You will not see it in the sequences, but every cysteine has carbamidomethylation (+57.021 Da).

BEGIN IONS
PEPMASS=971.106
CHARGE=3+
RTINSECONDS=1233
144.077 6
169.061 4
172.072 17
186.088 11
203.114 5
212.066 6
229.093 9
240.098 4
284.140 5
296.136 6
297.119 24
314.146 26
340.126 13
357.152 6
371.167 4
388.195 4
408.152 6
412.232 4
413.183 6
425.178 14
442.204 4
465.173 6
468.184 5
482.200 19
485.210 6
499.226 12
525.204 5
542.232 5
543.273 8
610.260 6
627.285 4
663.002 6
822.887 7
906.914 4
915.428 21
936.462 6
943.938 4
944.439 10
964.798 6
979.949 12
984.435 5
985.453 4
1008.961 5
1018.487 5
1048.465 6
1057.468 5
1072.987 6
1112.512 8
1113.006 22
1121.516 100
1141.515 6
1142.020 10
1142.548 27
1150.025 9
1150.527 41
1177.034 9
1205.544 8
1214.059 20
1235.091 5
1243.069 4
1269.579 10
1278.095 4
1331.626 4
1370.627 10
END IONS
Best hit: (+43.01)-QGQQGQPWEGQGQQGQQGFRDMHQK, 80%
Precursor neutral mass: 2910.296 Da
Peak identities:
ion	m/z
a1	144.077
b1	172.072
internal-GQ	186.088
b2-NH3	212.066
b2	229.093
internal-PW	284.140
internal-GQQ	314.146
b3-NH3	340.126
b3	357.152
internal-GQQG	371.167
y3	412.232
internal-PWE	413.183
internal-QQGQ	442.204
b4-NH3	468.184
b4	485.210
b5-NH3	525.204
b5	542.232
y4	543.273
y14 2+	822.887
y16-NH3 2+	906.914
y16 2+	915.428
y7-NH3	944.439
y17 2+	979.949
y8	1018.487
y18 2+	1072.987
y19-H2O 2+	1112.512
y19-NH3 2+	1113.006
y19 2+	1121.516
y20-NH3 2+	1177.034
y21-NH3 2+	1205.544
y21 2+	1214.059
y22-NH3 2+	1269.579
y22 2+	1278.095
y11	1331.626
y24 2+	1370.627

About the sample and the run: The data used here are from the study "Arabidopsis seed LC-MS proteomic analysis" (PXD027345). Species of origin: Arabidopsis thaliana. Experimental condition: strain: Columbia-0; material: germinating seeds; genotype: wild type; extract: total protein, chloroform/methanol precipitation, tryptic digest. Proteins were digested with trypsin. The instrument was Q Exactive HF, and the fragmentation method was HCD.